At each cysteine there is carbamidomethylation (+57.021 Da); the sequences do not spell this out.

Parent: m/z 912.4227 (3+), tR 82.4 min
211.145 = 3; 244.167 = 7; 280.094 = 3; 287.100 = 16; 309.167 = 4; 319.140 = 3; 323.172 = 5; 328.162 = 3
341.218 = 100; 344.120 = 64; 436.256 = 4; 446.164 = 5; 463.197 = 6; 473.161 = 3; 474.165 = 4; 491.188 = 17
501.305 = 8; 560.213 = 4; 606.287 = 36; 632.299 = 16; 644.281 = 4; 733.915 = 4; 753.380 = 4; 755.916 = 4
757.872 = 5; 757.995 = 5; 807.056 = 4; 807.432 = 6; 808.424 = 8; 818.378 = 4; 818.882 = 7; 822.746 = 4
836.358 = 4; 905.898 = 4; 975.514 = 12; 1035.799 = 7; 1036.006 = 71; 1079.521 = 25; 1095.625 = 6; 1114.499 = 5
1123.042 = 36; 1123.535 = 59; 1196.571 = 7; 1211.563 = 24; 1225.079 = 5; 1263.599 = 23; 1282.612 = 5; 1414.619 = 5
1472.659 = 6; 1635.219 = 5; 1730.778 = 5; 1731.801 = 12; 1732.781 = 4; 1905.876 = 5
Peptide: [Carbamyl]-ENGFSSPPQIKDEPEDDGYFVPPK - 0.90
Mods: carbamylation on the N-terminus
Chemical formula: C122H175N29O43
Theoretical neutral mass: 2734.2399 Da
Precursor mass error: +2.3 ppm
Share of listed intensity explained: 80%
Protein match: DNA topoisomerase 1 (TOP1, P11387)
Protein's organism: Homo sapiens
Measured neutral mass: 2734.246 Da
Assigned peaks: 244.167 is y2, 287.100 is b2, 319.140 is NGF internal, 323.172 is PPQ internal, 341.218 is y3, 344.120 is b3, 436.256 is PPQI internal, 463.197 is a4, 474.165 is b4-NH3, 491.188 is b4, 560.213 is b5-H2O, 606.287 is b11-NH3^2, 632.299 is y11^2, 807.432 is y7, 818.378 is y14^2, 818.882 is y14^2+i, 1036.006 is y18^2, 1079.521 is y19^2, 1123.042 is y20^2, 1123.535 is y20^2+i, 1196.571 is y21^2, 1211.563 is b11-NH3, 1225.079 is y22^2, 1263.599 is y11, 1472.659 is b13, 1731.801 is y15-NH3

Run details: The sample material stems from Homo sapiens. Recorded for this sample: strain: U2OS; extract: His10-SUMO-2 conjugate purification (denaturing). The proteins underwent trypsin digestion. The data were collected using HCD fragmentation.